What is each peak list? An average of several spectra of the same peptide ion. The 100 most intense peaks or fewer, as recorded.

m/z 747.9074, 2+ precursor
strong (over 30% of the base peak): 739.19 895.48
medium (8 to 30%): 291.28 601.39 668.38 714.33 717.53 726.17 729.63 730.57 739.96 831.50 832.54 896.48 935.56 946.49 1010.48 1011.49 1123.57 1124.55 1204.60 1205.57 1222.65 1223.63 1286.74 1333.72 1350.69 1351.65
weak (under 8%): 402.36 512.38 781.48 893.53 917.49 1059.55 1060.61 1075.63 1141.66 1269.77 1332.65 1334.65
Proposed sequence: (itraq4)-QVLDNLTM(ox)EK(itraq4) (confidence 99%)
Mods: an iTRAQ 4-plex tag on the N-terminus, oxidation on M8 and an iTRAQ 4-plex tag on K10
Share of listed intensity explained: 61%
Residues whose order the peaks leave open: T7-M8
Identified fragments:
* 291.28 = y1 +K(itraq4)
* 668.38 = y4 +TM(ox)E
* 781.48 = y5 +L
* 895.48 = y6 +N
* 1010.48 = y7 +D
* 1123.57 = y8 +L
* 1222.65 = y9 +V
* 714.33 = b5
* 1075.63 = b8 +LTM(ox)
* 1204.60 = b9 +E
* 402.36 = y2-H2O
* 739.19 = precursor-H2O++
* 896.48 = y6 isotope
* 1011.49 = y7 isotope
* 1124.55 = y8 isotope
* 1205.57 = b9 isotope
* 1223.63 = y9 isotope

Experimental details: The biological material was derived from Arabidopsis thaliana. Method used for fragmentation: CID. MS2 resolution: low (0.5 m/z tolerance).